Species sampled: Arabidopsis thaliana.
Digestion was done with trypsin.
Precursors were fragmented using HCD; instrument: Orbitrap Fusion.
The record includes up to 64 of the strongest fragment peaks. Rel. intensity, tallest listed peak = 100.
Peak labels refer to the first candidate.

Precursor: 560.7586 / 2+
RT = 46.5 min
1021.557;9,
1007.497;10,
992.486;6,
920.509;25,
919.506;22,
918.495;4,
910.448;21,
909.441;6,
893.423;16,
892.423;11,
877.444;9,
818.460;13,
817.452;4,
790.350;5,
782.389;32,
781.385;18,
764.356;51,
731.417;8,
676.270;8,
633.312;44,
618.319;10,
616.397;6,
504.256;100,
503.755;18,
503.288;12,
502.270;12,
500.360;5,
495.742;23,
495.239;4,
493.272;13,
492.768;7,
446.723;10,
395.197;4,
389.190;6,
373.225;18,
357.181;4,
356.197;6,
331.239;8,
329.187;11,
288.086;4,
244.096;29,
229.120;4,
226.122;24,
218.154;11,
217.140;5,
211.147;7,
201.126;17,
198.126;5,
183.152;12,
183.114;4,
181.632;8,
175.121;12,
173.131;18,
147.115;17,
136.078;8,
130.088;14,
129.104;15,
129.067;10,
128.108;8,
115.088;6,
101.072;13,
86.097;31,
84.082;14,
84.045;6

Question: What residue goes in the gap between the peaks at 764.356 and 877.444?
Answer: Subtraction gives 113.088, which matches the residue mass of leucine or isoleucine (L/I) (113.084).

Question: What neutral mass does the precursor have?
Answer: First m/z − 1.00728, then × 2: 1119.503 Da.

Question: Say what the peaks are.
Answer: 175.12 y1; 373.23 y3; 502.27 y4; 633.31 y5; 764.36 y6; 877.44 y7; 129.07 b2; 244.10 b3; 357.18 b4; 356.20 y3-NH3; 101.07 a2; 329.19 a4; 84.05 imm(E-H2O); 86.10 imm(L/I)

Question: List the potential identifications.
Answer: GADLMMEPTR - 0.99

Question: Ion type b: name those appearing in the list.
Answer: b2, b3 and b4.

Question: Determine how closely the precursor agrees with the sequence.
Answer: Compared with the calculated m/z (560.7599), the error amounts to -2.3 ppm.

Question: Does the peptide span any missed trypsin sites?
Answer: None.

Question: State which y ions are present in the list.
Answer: y1, y3, y4, y5, y6 and y7.